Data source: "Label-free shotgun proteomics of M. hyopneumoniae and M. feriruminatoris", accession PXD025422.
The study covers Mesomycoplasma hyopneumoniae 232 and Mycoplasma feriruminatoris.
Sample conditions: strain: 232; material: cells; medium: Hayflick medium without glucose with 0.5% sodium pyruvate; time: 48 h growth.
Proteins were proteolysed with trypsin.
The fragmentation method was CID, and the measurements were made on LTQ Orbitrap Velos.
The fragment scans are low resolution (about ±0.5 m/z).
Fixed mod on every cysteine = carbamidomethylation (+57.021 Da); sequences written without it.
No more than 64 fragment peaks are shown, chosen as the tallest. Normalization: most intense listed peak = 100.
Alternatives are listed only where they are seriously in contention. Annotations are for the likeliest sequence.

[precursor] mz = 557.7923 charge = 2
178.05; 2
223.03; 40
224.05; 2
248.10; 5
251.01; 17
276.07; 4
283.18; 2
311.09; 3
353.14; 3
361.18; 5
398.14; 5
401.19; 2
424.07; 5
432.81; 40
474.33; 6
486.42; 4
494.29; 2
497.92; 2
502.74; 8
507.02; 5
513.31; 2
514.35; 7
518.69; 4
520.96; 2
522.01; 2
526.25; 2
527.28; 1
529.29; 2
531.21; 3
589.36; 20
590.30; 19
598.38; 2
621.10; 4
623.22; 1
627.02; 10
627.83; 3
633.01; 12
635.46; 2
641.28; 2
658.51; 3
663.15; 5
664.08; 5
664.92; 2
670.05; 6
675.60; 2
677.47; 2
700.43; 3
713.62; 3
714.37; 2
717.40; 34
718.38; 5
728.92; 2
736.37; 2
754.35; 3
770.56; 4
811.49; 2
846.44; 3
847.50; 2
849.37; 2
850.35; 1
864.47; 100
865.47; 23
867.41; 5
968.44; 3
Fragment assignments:
- y2 +TK, 248.10
- y3 +L, 361.18
- y4 +L, 474.33
- y5 +D, 589.36
- y6 +Q, 717.40
- y7 +F, 864.47
- y7^2, 432.81
- y8^2 +Y, 514.35
- b2 +SY, 251.01
- b3 +F, 398.14
- b4 +Q, 526.25
- b5 +D, 641.28
- b6 +L, 754.35
- b7 +L, 867.41
- b8 +T, 968.44
- y6-17, 700.43
- y7-18, 846.44
- b5-18, 623.22
- b6-18, 736.37
- b7-18, 849.37
- a2, 223.03
- y6+i, 718.38
- y7+i, 865.47
First choice: SYFQDLLTK (confidence 0.99)
Precursor mass error: -0.5 ppm
Share of listed intensity explained: 68%
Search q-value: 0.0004
Termini: one end was not made by the enzyme